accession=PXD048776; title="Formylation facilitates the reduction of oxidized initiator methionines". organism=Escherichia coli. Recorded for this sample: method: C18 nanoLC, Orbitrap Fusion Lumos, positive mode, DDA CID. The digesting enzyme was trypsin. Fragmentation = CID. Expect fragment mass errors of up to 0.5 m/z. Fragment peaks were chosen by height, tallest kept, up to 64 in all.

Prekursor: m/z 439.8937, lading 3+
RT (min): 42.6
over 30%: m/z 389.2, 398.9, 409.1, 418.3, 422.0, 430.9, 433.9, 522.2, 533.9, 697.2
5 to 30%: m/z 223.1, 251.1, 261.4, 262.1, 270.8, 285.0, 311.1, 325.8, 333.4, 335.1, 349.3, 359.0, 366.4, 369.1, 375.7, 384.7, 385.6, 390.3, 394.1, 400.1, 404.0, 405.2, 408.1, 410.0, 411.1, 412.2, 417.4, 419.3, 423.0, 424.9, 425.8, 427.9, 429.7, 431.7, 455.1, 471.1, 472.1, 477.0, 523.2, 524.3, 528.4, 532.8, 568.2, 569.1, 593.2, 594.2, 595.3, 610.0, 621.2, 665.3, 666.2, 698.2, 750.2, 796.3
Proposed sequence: VM(ox)HIAEVLM(ox)SR 0.99
Explained intensity: 29% | Cleavages seen: 5 of 10 | Protein's organism: Escherichia coli | Neutral mass: 1316.659 Da
Ions assigned: 311.1 (y(5)(2+)); 349.3 (b(6)(2+)); 375.7 (y(6)(2+)); 398.9 (b(7)(2+)); 409.1 (y(3)); 410.0 (y(3)+i); 433.9 (parent-H2O(3+)); 455.1 (b(8)(2+)); 522.2 (y(4)); 523.2 (y(4)+i); 568.2 (b(5)); 610.0 (y(10)(2+)); 621.2 (y(5)); 697.2 (b(6)); 698.2 (b(6)+i); 750.2 (y(6)); 796.3 (b(7))